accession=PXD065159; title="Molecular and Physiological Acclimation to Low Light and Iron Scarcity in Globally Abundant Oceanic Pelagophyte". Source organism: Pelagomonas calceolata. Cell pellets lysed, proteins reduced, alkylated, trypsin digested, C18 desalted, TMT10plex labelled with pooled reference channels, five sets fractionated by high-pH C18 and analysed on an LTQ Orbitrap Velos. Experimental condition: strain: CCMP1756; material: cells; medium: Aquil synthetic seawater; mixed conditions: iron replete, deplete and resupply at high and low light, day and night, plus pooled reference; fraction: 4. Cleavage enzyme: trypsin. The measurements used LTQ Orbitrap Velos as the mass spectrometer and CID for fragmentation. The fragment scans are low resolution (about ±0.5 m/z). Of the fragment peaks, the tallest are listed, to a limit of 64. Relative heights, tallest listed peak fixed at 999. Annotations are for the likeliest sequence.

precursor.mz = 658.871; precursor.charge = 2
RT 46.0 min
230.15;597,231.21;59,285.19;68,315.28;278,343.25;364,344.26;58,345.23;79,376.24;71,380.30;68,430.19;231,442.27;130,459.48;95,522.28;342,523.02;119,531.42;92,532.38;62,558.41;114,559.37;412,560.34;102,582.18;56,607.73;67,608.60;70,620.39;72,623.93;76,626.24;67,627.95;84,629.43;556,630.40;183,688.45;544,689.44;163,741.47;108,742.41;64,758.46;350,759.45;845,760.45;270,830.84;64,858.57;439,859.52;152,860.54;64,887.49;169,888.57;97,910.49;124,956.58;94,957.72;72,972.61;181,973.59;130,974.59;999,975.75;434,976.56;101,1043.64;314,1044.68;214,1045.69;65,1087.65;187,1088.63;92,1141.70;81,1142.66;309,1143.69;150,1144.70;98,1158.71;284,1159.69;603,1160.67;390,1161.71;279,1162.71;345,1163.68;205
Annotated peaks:
ion	m/z
y_3 +AVR	345.23
y_5 +VN	558.41
y_6 +A	629.43
y_7 +E	758.46
y_8 +E	887.49
y_9 +S	974.59
b_1 +[TMT6plex]-I	343.25
b_2 +S	430.19
b_3 +E	559.37
b_4 +E	688.45
b_5 +A	759.45
b_6 +V	858.57
b_7 +N	972.61
b_8 +A	1043.64
b_9 +V	1142.66
y_4-NH3	442.27
y_9-H2O	956.58
a_1	315.28
a_3	531.42
b_5-H2O or y_7-NH3	741.47
b_3 isotope	560.34
y_6 isotope	630.40
b_4 isotope	689.44
b_5 isotope	760.45
b_6 isotope	859.52
y_8 isotope	888.57
y_9-H2O isotope	957.72
b_7 isotope	973.59
y_9 isotope	975.75
b_8 isotope	1044.68
b_9 isotope	1143.69
ID: [TMT6plex]-ISEEAVNAVR, high, 99%
Molecular formula: C53[13C]4H98N15[15N]O19
Theoretical neutral mass: 1315.7299 Da
Share of listed intensity explained: 63%
Bonds covered: 9 of 9
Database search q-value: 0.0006
Neutral mass: 1315.727 Da
Order not fixed by the main ion series: none